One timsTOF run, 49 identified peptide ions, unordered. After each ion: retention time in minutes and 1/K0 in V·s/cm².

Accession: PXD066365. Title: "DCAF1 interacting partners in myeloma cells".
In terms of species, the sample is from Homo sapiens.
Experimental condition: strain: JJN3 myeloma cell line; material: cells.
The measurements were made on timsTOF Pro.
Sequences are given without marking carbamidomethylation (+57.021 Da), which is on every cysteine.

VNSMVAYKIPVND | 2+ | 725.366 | 72.8 min | 0.959
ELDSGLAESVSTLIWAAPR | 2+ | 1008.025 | 109.9 min | 1.194
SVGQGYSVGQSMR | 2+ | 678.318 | 46.4 min | 0.925
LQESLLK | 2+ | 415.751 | 67.6 min | 0.784
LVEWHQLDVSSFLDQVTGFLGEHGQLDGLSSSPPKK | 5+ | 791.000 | 112.9 min | 0.982
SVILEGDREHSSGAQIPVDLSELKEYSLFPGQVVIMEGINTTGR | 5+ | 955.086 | 108.4 min | 1.082
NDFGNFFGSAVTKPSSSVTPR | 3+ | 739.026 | 83.9 min | 0.905
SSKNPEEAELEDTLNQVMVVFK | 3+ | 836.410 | 110.4 min | 0.921
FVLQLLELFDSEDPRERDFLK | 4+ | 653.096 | 111.6 min | 0.870
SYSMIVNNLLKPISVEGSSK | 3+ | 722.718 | 96.6 min | 0.891
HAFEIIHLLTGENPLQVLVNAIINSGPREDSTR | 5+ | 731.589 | 118.7 min | 0.979
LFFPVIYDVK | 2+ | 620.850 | 101.7 min | 0.923
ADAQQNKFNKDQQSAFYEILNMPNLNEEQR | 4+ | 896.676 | 94.6 min | 0.898
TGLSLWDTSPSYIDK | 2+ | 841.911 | 91.6 min | 1.065
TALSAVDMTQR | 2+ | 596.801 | 53.8 min | 0.872
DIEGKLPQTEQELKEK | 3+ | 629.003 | 53.5 min | 0.883
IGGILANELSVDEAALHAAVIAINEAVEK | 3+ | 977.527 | 118.9 min | 1.066
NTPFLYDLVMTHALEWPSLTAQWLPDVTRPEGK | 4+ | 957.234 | 116.5 min | 1.123
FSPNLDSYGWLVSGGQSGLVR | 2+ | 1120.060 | 102.8 min | 1.213
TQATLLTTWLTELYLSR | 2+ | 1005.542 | 116.6 min | 1.191
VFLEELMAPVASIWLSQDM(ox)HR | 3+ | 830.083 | 114.9 min | 1.077
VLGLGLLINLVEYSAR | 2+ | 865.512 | 118.7 min | 1.136
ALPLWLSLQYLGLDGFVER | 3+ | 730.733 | 118.7 min | 0.977
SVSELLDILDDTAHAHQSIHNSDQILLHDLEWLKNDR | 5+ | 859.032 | 109.3 min | 1.019
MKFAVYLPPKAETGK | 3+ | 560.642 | 74.9 min | 0.849
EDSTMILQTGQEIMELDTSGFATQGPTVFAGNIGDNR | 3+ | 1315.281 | 114.5 min | 1.182
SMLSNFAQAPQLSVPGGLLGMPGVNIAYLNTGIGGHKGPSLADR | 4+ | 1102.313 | 109.7 min | 0.991
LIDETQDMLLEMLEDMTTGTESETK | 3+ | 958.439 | 118.7 min | 1.007
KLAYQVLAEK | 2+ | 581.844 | 48.5 min | 0.899
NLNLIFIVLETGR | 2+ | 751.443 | 112.7 min | 0.983
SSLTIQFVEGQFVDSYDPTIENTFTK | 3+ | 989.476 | 109.2 min | 1.045
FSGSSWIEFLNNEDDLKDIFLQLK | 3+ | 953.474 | 115.8 min | 1.022
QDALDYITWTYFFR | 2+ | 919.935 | 114.5 min | 1.118
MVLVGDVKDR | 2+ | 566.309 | 47.7 min | 0.914
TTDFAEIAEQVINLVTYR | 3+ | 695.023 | 118.9 min | 0.950
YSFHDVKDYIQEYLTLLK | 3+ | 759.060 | 111.3 min | 0.964
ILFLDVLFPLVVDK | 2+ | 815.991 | 118.9 min | 1.090
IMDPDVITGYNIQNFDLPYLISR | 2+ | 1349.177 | 112.6 min | 1.363
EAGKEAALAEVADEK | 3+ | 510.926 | 47.0 min | 0.788
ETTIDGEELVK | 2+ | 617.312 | 58.1 min | 0.935
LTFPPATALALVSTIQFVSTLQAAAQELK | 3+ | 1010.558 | 119.2 min | 1.204
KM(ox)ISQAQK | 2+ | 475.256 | 34.0 min | 0.815
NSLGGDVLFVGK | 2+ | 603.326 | 76.9 min | 0.891
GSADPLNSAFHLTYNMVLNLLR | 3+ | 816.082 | 118.8 min | 0.937
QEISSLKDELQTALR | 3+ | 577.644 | 84.3 min | 0.841
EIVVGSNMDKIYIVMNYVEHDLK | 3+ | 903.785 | 108.6 min | 1.113
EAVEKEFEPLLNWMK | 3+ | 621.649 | 101.7 min | 0.847
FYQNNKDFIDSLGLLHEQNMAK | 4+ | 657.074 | 90.4 min | 0.939
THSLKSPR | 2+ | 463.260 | 43.0 min | 0.803